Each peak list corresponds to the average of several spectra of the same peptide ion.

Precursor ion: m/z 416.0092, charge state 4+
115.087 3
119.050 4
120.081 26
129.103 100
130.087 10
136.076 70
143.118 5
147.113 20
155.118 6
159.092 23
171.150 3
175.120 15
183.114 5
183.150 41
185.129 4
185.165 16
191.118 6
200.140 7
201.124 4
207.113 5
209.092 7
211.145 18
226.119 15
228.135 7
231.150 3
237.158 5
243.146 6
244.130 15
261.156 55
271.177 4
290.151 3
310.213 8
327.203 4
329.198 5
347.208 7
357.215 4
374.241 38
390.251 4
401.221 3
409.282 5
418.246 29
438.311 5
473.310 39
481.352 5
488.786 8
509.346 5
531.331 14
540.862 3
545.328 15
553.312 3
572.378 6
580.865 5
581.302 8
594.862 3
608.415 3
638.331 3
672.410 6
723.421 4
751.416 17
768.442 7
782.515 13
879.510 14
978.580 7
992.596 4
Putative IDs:
#1 KAFAYGLKPIVVINK 99%
Theoretical neutral mass: 1660.0076 Da | Matched intensity: 76% | Bonds covered: 13 of 14 | Protein match: Large ribosomal subunit assembly factor BipA (bipA, P0DTT0)
Matched peaks: 129.103 (y1-H2O), 136.076 (imm(Y)), 261.156 (y2), 183.150 (int. PI-CO), 473.310 (y4), 374.241 (y3), 418.246 (b4), 120.081 (imm(F)), 147.113 (y1), 211.145 (int. PI), 751.416 (b7), 545.328 (b10²⁺), 244.130 (y2-NH3), 879.510 (b8), 782.515 (y7), 130.087 (y1-NH3), 310.213 (int. PIV), 488.786 (b9²⁺), 228.135 (int. IN), 200.140 (b2), 347.208 (b3), 243.146 (y2-H2O), 572.378 (y5), 409.282 (int. PIVV), 237.158 (y4²⁺), 183.114 (b2-NH3), 329.198 (b3-H2O), 438.311 (int. KPIV), 723.421 (a7), 390.251 (a4), 357.215 (y3-NH3), 327.203 (int. VIN), 638.331 (b6), 540.862 (y10²⁺), 401.221 (b4-NH3), 594.862 (b11²⁺), 290.151 (int. AFA)

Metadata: The material is from Escherichia coli. Dissociation method: HCD.